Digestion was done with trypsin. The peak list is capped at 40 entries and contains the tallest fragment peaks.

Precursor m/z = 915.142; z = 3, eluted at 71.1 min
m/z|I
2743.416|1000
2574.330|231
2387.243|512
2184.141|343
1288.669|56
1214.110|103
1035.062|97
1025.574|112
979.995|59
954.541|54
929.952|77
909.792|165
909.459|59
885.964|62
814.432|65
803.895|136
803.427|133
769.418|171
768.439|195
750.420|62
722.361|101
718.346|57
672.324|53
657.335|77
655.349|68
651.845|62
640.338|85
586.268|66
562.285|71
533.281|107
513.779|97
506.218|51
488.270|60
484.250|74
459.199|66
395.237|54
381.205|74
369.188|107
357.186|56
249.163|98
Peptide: AVWGFNGTERPGAVYLASVLATHAQK, probability 90%
Modified residues: none; Elemental formula: C125H191N35O35; Monoisotopic mass: 2742.4242 Da; Matched intensity: 51%; Bond coverage: 7 of 25; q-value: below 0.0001; Observed mass: 2742.404 Da; Stretches of unproven order: A1-W3, G4-N6, G7-A13, V14-L16, S18-V19, A21-K26
Fragment matches:
ion	m/z
b3	357.186
int(TERP)	484.250
y6	655.349
b13(2+)	672.324
y7-18	750.420
y7	768.439
precursor-17(3+)	909.459
precursor-17(3+) iso1	909.792
b18-18(2+)	929.952
y9	954.541
b19-17(2+)	979.995
y10	1025.574
y20(2+)	1035.062
y23	2387.243
precursor	2743.416